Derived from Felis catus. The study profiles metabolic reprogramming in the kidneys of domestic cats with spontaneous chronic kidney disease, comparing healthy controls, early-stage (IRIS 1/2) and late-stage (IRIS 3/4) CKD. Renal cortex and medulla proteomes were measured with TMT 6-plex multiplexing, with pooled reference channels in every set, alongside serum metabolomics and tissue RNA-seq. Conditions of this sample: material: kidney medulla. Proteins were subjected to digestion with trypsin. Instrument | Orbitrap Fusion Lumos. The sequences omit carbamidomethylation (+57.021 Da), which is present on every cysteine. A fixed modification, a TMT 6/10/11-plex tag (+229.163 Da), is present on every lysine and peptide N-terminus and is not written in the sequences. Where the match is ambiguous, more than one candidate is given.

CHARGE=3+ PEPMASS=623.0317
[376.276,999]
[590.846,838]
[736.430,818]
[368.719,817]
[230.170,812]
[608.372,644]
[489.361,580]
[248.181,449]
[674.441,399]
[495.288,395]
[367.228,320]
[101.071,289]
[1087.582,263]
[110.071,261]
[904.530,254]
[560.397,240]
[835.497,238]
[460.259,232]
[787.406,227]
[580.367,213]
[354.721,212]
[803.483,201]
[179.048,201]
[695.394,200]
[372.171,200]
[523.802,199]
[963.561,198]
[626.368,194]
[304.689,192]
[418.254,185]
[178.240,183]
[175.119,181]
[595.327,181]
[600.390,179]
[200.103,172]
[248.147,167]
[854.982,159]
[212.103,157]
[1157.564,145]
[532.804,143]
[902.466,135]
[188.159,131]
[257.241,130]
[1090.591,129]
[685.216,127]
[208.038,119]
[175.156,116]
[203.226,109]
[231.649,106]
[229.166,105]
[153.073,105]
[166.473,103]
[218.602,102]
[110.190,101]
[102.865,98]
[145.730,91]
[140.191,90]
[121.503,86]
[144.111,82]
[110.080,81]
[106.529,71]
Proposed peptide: HQLQVQTENALK - high, 99%
Modified residues: only the fixed ones; Theoretical neutral mass: 1866.0729 Da; Mass error: +0.2 ppm; Bonds covered: 11 of 11; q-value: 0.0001; Protein: Early endosome antigen 1 (EEA1, A0ABI7XHW7); Taxon: Felis catus; Precursor neutral mass: 1866.073 Da; Order not shown by the fragments: none
Annotation: 101.071 is Q immonium | 110.071 is H immonium | 230.170 is tag ion | 248.147 is b2^2+ | 304.689 is b3^2+ | 367.228 is b1 | 368.719 is b4^2+ | 376.276 is y1 | 418.254 is b5^2+ | 489.361 is y2 | 495.288 is b2 | 523.802 is b7-H2O^2+ | 532.804 is b7^2+ | 560.397 is y3 | 608.372 is b3 | 674.441 is y4 | 736.430 is b4 | 803.483 is y5 | 835.497 is b5 | 904.530 is y6 | 963.561 is b6